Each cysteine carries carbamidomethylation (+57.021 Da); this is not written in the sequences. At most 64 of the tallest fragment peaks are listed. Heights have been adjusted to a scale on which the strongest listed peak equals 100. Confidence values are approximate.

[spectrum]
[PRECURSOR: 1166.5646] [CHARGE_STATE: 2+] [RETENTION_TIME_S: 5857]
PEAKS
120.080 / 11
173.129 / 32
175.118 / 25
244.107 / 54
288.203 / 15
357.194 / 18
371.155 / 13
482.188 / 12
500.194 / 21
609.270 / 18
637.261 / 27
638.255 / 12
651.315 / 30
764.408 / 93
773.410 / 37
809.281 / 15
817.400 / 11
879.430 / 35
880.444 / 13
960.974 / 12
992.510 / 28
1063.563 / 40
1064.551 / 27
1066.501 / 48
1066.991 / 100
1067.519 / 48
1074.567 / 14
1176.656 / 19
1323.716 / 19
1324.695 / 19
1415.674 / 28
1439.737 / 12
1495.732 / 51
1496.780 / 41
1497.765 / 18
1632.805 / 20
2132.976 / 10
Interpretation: SIPDGTEHGDFLALDLGGTNFR - 99%
Modified residues: none
Molecular formula: C102H154N28O35
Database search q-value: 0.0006
From protein: Hexokinase-1 (Hk1, P05708)
Location: 518-539
Annotated peaks:
- 120.08: F immonium
- 173.13: a(2)
- 175.12: y(1)
- 371.16: int. PDGT
- 500.19: int. PDGTE
- 651.32: y(6)
- 764.41: y(7)
- 879.43: y(8)
- 992.51: y(9)
- 1063.56: y(10)
- 1066.50: y(20) 2+
- 1176.66: y(11)
- 1323.72: y(12)
- 1495.73: y(14)
- 1632.81: y(15)

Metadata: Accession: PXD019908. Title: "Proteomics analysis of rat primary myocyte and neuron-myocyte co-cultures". The sample was sourced from Rattus norvegicus. Recorded for this sample: material: neonatal cardiomyocyte and sympathetic neuron co-culture cells; treatment: co-culture with sympathetic stellate neurons. Enzyme used for proteolysis: trypsin. Mass spectrometer used: Q Exactive.